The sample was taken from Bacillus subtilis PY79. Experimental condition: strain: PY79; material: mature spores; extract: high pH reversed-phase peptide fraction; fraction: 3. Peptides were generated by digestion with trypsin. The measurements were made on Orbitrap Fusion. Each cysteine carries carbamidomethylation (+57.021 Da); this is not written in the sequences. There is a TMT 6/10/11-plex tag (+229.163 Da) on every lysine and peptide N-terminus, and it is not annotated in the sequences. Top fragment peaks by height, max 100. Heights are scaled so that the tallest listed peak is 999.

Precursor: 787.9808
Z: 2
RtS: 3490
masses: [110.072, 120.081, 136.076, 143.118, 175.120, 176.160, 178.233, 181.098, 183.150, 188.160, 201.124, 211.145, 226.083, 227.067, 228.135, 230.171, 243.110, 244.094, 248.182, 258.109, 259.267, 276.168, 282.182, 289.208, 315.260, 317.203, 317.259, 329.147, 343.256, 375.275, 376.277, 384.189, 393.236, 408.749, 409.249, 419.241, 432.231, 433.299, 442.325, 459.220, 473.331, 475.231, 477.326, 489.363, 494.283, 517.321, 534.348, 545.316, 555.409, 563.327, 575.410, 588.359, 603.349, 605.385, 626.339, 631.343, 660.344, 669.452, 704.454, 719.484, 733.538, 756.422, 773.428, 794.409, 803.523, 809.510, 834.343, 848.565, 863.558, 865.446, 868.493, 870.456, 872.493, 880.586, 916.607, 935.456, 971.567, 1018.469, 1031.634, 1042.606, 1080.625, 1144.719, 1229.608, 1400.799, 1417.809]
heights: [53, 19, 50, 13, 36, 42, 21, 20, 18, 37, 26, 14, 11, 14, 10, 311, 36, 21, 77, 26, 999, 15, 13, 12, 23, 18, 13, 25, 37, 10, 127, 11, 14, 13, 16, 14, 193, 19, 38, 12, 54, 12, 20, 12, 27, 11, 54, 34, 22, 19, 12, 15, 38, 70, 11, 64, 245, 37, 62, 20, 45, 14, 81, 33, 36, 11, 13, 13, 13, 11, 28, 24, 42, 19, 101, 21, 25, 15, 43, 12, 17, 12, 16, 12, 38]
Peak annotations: y1 376.277 | y2 477.326 | y3 534.348 | y4 605.385 | y5 704.454 | y6 803.523 | y7 916.607 | b1 317.203 | b2 432.231 | b3 545.316 | y4-NH3 588.359 | b9-H2O 1080.625 | a1 289.208 | a3 517.321 | tag ion 230.171
Interpretation: SDINLVVAGTK, 99%
Mods: only the fixed ones
Theoretical neutral mass: 1573.9445 Da
Matched intensity: 27%
Cleavages seen: 10 of 10
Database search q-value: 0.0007
From protein: Polyribonucleotide nucleotidyltransferase (pnp, P50849)
Residues: 173-183
Neutral mass: 1573.947 Da